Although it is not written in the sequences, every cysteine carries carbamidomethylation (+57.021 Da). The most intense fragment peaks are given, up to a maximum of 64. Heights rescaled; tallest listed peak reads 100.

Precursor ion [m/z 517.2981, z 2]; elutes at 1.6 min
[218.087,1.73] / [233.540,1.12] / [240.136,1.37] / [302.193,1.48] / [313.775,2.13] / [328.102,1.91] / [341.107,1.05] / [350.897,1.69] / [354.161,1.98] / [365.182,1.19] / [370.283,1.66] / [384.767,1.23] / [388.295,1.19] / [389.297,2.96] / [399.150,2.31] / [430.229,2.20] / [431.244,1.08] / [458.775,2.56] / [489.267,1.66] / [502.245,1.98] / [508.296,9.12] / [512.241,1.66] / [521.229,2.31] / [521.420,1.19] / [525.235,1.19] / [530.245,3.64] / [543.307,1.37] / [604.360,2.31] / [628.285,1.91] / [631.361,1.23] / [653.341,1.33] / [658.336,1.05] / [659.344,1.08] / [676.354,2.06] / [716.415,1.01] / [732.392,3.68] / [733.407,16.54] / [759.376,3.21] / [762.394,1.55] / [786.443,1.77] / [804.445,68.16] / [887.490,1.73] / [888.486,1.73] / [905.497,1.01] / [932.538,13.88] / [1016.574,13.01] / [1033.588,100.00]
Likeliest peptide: TKAESELKK
Posterior probability: 99%
Modified residues: none | Elemental formula: C44H80N12O16 | Mass error: +0.1 ppm | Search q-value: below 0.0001 | Order taken from the database: S5-E6
Peaks accounted for: p+ 1033.588, y7+ 804.445, y6+ 733.407, y8+ 932.538, p-H2O++ 508.296, b7+ 759.376, y5+ 604.360, b4+ 430.229, b6-H2O+ 628.285, y7-H2O+ 786.443, b8+ 887.490, b8+ isotope 888.486, y3-H2O+ 370.283, y3+ 388.295

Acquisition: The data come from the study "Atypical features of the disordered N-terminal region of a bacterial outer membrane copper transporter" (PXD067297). Organism(s): Caulobacter vibrioides NA1000. Conditions of this sample: strain: NA1000; medium: PYE. Protein cleavage by trypsin. The instrument was timsTOF Pro.